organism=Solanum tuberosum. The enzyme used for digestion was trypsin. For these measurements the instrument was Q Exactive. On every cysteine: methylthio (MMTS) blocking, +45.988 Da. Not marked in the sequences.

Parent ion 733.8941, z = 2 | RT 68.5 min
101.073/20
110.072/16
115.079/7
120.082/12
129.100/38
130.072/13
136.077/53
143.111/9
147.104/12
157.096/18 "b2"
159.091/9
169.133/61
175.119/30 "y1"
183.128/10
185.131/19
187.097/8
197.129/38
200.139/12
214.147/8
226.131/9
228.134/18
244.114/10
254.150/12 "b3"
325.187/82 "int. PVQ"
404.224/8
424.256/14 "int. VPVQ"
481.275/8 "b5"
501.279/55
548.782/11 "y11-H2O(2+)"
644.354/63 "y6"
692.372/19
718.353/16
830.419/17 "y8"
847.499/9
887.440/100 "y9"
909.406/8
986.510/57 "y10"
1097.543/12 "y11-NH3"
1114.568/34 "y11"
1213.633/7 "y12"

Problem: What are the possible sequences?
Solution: GVPVQVGGEPGLAMR (secure)

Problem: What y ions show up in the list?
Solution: y1, y6, y8, y9, y10, y11 and y12.

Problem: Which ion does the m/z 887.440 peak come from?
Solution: At m/z 887.440 the ion is y9, which denotes the last 9 residues (GGEPGLAMR), charge 1+.